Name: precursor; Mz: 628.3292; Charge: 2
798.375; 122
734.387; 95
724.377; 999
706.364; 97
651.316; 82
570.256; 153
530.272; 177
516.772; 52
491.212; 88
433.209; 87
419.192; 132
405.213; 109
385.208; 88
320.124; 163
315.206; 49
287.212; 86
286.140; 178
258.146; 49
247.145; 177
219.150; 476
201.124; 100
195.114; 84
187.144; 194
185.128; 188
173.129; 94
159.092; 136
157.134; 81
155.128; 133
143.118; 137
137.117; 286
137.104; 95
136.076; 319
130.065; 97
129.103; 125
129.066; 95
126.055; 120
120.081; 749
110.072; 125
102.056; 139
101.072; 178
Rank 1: VFDGIPPPYDK(+8.01) - 99%
Mass error: +5.0 ppm
Backbone bonds with an ion: 5 of 10
Measured neutral mass: 1254.644 Da
Fragment ions:
- y6, 724.377
- F immonium, 120.081
- a2, 219.150
- Y immonium, 136.076
- y1-H2O, 137.117
- internal DGI, 286.140
- y4, 530.272
- b2, 247.145
- internal FDG, 320.124
- internal PPPYD, 570.256
- y1, 155.128
- b4, 419.192
- y6-H2O, 706.364
- internal FDGI, 433.209
- internal PP, 195.114

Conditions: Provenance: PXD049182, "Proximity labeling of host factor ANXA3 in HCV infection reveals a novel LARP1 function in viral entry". For digestion, trypsin was used. Note that the data were acquired on Q Exactive with HCD fragmentation.